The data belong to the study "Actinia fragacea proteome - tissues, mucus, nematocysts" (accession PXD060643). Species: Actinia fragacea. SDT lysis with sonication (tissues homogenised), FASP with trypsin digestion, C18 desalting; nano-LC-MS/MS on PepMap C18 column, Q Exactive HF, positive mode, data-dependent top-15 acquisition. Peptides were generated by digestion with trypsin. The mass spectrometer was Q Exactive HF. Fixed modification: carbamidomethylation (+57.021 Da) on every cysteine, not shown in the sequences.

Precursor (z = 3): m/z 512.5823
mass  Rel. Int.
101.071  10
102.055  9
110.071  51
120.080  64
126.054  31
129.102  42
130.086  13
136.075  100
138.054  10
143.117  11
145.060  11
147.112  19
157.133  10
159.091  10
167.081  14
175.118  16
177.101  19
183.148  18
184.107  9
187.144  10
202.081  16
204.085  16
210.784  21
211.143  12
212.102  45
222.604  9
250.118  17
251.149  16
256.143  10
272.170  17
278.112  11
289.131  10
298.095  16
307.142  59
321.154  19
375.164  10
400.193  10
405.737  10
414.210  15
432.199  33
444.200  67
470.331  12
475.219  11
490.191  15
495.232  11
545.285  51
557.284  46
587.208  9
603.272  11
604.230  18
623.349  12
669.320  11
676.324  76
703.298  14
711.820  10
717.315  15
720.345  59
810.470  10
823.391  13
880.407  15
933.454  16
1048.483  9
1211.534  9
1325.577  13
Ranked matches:
* LPNYDNVYLHCK, very high
Mods: only the fixed ones
Monoisotopic mass: 1534.7238 Da
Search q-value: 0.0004
Measured neutral mass: 1534.725 Da
Specificity: one end was not made by the enzyme
Order taken from the database: none
Assigned peaks:
136.075 Imm-Y
444.200 y3
307.142 y2
720.345 y5
110.071 Imm-H
557.284 y4
129.102 y1-18
147.112 y1
183.148 a2
604.230 int. PNYDN
933.454 y7
717.315 b6
414.210 int. YLH
490.191 int. PNYD
703.298 int. PNYDNV
130.086 y1-17
1325.577 y10
211.143 b2
603.272 b5
711.820 y11^2
289.131 y2-18
375.164 int. PNY
1048.483 y8
1211.534 y9
222.604 y3^2